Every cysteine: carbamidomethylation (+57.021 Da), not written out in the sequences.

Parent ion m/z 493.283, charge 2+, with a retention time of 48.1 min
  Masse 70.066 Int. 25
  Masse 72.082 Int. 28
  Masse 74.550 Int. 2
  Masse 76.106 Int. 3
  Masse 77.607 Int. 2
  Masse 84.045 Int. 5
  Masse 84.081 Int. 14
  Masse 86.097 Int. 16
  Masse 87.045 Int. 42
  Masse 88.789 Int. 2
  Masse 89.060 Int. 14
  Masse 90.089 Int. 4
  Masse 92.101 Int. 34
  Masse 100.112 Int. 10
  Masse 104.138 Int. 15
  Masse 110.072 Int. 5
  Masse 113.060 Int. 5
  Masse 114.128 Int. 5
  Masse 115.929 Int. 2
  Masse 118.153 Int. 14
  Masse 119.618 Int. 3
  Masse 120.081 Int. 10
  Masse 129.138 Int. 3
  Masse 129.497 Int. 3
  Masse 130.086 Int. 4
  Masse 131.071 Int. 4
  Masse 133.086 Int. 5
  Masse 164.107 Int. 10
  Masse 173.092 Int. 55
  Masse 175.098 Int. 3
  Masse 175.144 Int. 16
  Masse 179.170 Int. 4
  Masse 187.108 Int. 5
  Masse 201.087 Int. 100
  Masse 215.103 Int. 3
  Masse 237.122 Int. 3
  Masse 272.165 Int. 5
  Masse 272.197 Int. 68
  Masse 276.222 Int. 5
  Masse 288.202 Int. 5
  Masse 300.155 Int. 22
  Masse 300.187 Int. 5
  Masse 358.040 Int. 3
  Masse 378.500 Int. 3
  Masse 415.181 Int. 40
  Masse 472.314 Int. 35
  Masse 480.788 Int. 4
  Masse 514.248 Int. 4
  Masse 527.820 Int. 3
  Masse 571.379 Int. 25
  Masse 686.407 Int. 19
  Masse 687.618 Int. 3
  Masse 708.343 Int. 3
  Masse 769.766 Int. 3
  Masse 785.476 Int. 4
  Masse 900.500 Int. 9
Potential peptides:
#1 VTVN(+0.98)VLSPR (35%)
#2 none of these (65%)
Interpreted peaks:
- 70.07: Imm-P
- 72.08: Imm-V
- 86.10: Imm-L/I
- 272.20: a3
- 300.19: b3

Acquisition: The biological source of the sample is Homo sapiens. enzyme=trypsin. Precursors were fragmented using HCD.